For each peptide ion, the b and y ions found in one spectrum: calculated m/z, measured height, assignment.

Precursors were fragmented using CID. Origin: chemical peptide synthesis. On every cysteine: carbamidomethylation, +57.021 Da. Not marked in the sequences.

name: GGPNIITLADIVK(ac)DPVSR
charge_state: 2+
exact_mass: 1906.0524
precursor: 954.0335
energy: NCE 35
mz: [439.2299, 458.2722, 535.7957, 552.3140, 573.2991, 653.3617, 725.4010, 743.4046, 766.4457, 837.4828, 842.4730, 897.0120, 925.5227, 1065.5939, 1070.5841, 1141.6212, 1164.6624, 1254.7052, 1334.7678, 1355.7529, 1449.7948, 1468.8369, 1581.9210, 1645.9159, 1732.9480]
height: [10, 86, 1, 16, 69, 8, 1, 87, 26, 23, 80, 10, 2, 42, 75, 100, 53, 35, 76, 69, 44, 45, 3, 11, 6]
ion: ["b5", "y4", "y9++", "b6", "y5", "b7", "b14++", "y6", "b8", "b9", "y7", "y16++", "y17++", "b11", "y9", "y10", "b12", "y11", "b13", "y12", "b14", "y13", "y14", "b16", "b17"]

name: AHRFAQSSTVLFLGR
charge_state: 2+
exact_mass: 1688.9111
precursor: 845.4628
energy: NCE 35
mz: [345.2245, 365.2044, 399.7039, 492.2929, 493.7438, 512.2728, 543.2780, 583.3099, 599.8200, 605.3770, 673.3542, 704.4454, 711.3685, 729.8962, 741.4148, 758.4070, 798.4006, 805.4930, 809.9443, 885.4326, 892.5251, 979.5571, 986.4802, 1085.5487, 1107.6157, 1178.6528, 1198.6327, 1325.7212, 1345.7012, 1458.7852, 1515.8066]
height: [10, 13, 3, 17, 10, 7, 30, 10, 47, 23, 40, 13, 23, 23, 50, 10, 13, 47, 33, 7, 20, 47, 7, 27, 33, 50, 40, 100, 93, 10, 37]
ion: ["y3", "b3", "b7++", "y4", "b9++", "b4", "b10++", "b5", "b11++", "y5", "b12++", "y6", "b6", "b13++", "y13++", "b14++", "b7", "y7", "y14++", "b8", "y8", "y9", "b9", "b10", "y10", "y11", "b11", "y12", "b12", "b13", "b14"]

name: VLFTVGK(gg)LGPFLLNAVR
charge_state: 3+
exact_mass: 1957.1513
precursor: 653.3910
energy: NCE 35
mz: [213.1598, 274.1874, 286.6794, 343.2214, 345.2245, 360.2282, 416.7556, 430.2554, 459.2674, 461.2758, 465.2820, 486.7975, 493.7927, 515.3082, 550.3348, 560.3442, 563.8346, 572.3515, 617.3657, 637.3688, 671.4037, 685.4355, 693.9108, 699.9144, 749.4487, 750.4529, 799.9725, 807.4743, 832.5040, 842.9929, 859.5036, 873.5067, 892.5271, 929.5567, 930.0487, 972.5877, 986.5782, 1029.6091, 1099.6622, 1126.6619]
height: [12, 5, 3, 5, 6, 9, 10, 5, 28, 13, 45, 6, 50, 2, 26, 34, 12, 48, 26, 17, 12, 16, 10, 98, 34, 23, 74, 9, 6, 6, 21, 100, 17, 24, 16, 23, 13, 13, 2, 2]
ion: ["b2", "y2", "y5++", "y6++", "y3", "b3", "y7++", "b7++", "y4", "b4", "y8++", "b8++", "y9++", "b9++", "y10++", "b5", "b10++", "y5", "b6", "b11++", "y11++", "y6", "b12++", "y12++", "y13++", "b13++", "y14++", "b14++", "y7", "b15++", "b7", "y15++", "b16++", "y8", "y16++", "b8", "y9", "b9", "y10", "b10"]

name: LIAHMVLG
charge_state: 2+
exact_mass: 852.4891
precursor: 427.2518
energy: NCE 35
mz: [189.1234, 227.1754, 314.1678, 333.1938, 389.7358, 419.2323, 566.3119, 627.3283, 665.3803, 778.4644]
height: [25, 6, 2, 8, 90, 5, 3, 18, 100, 8]
ion: ["y2", "b2", "y6++", "b6++", "b7++", "y4", "b5", "y6", "b6", "b7"]

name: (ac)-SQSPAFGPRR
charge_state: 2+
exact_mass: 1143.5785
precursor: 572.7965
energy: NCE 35
mz: [175.1190, 258.1085, 316.6850, 331.2201, 345.1405, 352.2036, 400.7299, 428.2728, 442.1932, 444.2459, 485.2943, 485.7407, 508.2752, 513.2303, 632.3627, 660.2988, 703.3998, 717.3203, 800.4526, 887.4846, 970.4741]
height: [25, 19, 17, 1, 29, 1, 100, 9, 12, 56, 26, 8, 16, 32, 19, 4, 7, 1, 28, 8, 65]
ion: ["y1", "b2", "y5++", "y2", "b3", "y6++", "y7++", "y3", "b4", "y8++", "y4", "b9++", "y9++", "b5", "y5", "b6", "y6", "b7", "y7", "y8", "b9"]

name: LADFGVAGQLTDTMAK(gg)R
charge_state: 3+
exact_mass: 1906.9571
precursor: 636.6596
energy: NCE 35
mz: [185.1284, 244.6506, 300.1554, 360.6947, 417.2568, 418.2082, 447.2238, 468.7320, 488.2939, 504.2453, 525.2740, 589.3033, 603.3137, 617.8141, 619.3344, 653.3326, 674.3508, 702.8668, 720.3821, 731.3723, 804.9117, 835.4091, 859.4308, 862.4252, 867.4300, 897.9438, 936.4567, 972.5149, 1049.5408]
height: [3, 1, 10, 3, 5, 2, 6, 5, 10, 6, 4, 3, 22, 44, 9, 44, 9, 21, 8, 70, 25, 5, 3, 100, 2, 13, 6, 2, 2]
ion: ["b2", "y3++", "b3", "y5++", "y2", "y6++", "b4", "y7++", "y3", "b5", "y8++", "y9++", "b6", "y10++", "y4", "y11++", "b7", "y12++", "y5", "b8", "y14++", "y6", "b9", "y15++", "b16++", "y16++", "y7", "b10", "y8"]

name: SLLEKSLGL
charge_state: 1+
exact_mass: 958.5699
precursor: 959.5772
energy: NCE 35
mz: [314.2074, 443.2500, 517.3344, 571.3450, 646.3770, 658.3770, 759.4611, 771.4611, 828.4825]
height: [7, 42, 16, 36, 8, 49, 14, 99, 100]
ion: ["b3", "b4", "y5", "b5", "y6", "b6", "y7", "b7", "b8"]

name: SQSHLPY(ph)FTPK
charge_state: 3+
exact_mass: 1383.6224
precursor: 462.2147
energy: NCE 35
mz: [173.1103, 216.0979, 244.1656, 277.1401, 345.2133, 416.6857, 440.1888, 447.1813, 473.2277, 492.2816, 541.7571, 553.2729, 571.2393, 585.2732, 735.3113, 832.3641, 945.4481]
height: [4, 11, 1, 1, 1, 19, 3, 6, 4, 1, 3, 6, 1, 100, 1, 6, 2]
ion: ["y3++", "b2", "y2", "b5++", "y3", "y6++", "b4", "b7++", "y7++", "y4", "y8++", "b5", "b9++", "y9++", "y5", "y6", "y7"]

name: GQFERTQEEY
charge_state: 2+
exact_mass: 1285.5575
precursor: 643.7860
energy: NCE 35
mz: [182.0812, 186.0873, 311.1237, 333.1557, 440.1664, 462.1983, 488.7278, 551.2460, 553.2491, 568.2249, 615.2753, 618.2994, 669.2726, 719.3471, 825.3737, 847.4057, 954.4163, 976.4483, 1101.4847, 1105.4908]
height: [1, 1, 7, 4, 5, 6, 7, 9, 100, 4, 24, 12, 6, 6, 6, 24, 7, 34, 14, 10]
ion: ["y1", "b2", "y2", "b3", "y3", "b4", "b8++", "y8++", "b9++", "y4", "y9++", "b5", "y5", "b6", "y6", "b7", "y7", "b8", "y8", "b9"]

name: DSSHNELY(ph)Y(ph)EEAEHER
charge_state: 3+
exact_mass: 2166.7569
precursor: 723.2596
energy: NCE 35
mz: [221.1139, 271.1037, 285.6352, 290.0983, 304.1616, 321.1537, 335.6250, 385.6750, 392.1670, 427.1572, 441.2205, 450.1963, 513.6819, 541.2001, 570.2631, 571.7111, 635.1967, 641.3002, 670.2427, 693.2260, 699.7180, 749.7680, 764.2393, 770.3428, 783.3268, 799.7578, 814.2893, 864.2791, 871.3108, 899.3854, 932.8086, 939.8402, 983.3563, 997.3299, 1026.3564, 1026.8722, 1142.4150, 1269.3861, 1385.4447, 1398.4287, 1527.4713, 1598.5084, 1727.5510]
height: [2, 9, 9, 4, 21, 34, 2, 15, 9, 15, 70, 9, 15, 36, 62, 47, 49, 100, 36, 60, 49, 17, 17, 43, 40, 11, 6, 6, 68, 40, 19, 30, 21, 34, 43, 21, 21, 9, 4, 6, 9, 4, 6]
ion: ["y3++", "b5++", "y4++", "b3", "y2", "y5++", "b6++", "y6++", "b7++", "b4", "y3", "y7++", "b8++", "b5", "y4", "y8++", "b9++", "y5", "b6", "y9++", "b10++", "y10++", "b11++", "y6", "b7", "b12++", "y11++", "b13++", "y12++", "y7", "b14++", "y13++", "y14++", "b15++", "b8", "y15++", "y8", "b9", "y9", "b10", "b11", "b12", "b13"]

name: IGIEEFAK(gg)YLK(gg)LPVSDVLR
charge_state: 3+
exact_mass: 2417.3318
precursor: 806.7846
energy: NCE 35
mz: [284.1969, 387.2714, 393.2294, 413.2395, 449.7715, 502.2984, 542.2820, 570.8404, 589.3304, 627.3824, 639.8401, 688.3988, 689.3505, 708.9141, 760.3876, 785.4516, 817.4510, 829.9830, 865.9774, 898.5356, 915.5117, 939.0358, 959.0276, 1002.5255, 1003.5571, 1016.5411, 1068.0784, 1122.6173, 1124.6205, 1140.6736, 1153.1312, 1165.5887, 1278.6729, 1520.8108, 1633.8948]
height: [1, 3, 6, 3, 2, 2, 3, 6, 7, 4, 1, 4, 5, 7, 19, 100, 4, 3, 9, 26, 3, 10, 2, 8, 14, 2, 5, 2, 1, 5, 1, 5, 10, 1, 2]
ion: ["b3", "y3", "y7++", "b4", "y8++", "y4", "b5", "y9++", "y5", "y10++", "b10++", "y6", "b6", "y11++", "b7", "y7", "b12++", "y12++", "b13++", "y8", "b14++", "y14++", "b15++", "b8", "y15++", "b16++", "y16++", "b18++", "y17++", "y9", "y18++", "b9", "b10", "b11", "b12"]

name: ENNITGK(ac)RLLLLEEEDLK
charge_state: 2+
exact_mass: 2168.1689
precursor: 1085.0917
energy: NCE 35
mz: [358.1357, 375.2238, 471.2198, 504.2664, 534.7935, 551.3055, 572.2675, 607.8475, 633.3090, 647.8775, 685.8981, 704.4196, 762.3516, 768.9409, 770.9509, 799.3945, 833.4622, 849.9855, 875.4357, 897.9835, 906.5275, 955.4955, 963.5490, 988.5197, 1012.0389, 1020.5704, 1068.5796, 1101.6038, 1181.6637, 1214.6879, 1294.7478, 1370.7889, 1407.8318, 1536.8744, 1540.8945, 1597.9159, 1665.9170, 1698.9636, 1794.9596, 1812.0477, 1909.9866]
height: [3, 19, 4, 19, 3, 4, 3, 2, 34, 4, 2, 2, 40, 3, 4, 17, 9, 7, 47, 10, 9, 53, 21, 47, 16, 63, 49, 14, 67, 15, 72, 8, 83, 52, 4, 15, 31, 13, 18, 2, 100]
ion: ["b3", "y3", "b4", "y4", "b9++", "y9++", "b5", "y10++", "y5", "b11++", "y11++", "b12++", "y6", "b13++", "y12++", "b7", "b14++", "y14++", "y7", "b15++", "y15++", "b8", "y16++", "y8", "b17++", "y17++", "b9", "y9", "b10", "y10", "b11", "y11", "b12", "b13", "y12", "y13", "b14", "y14", "b15", "y15", "b16"]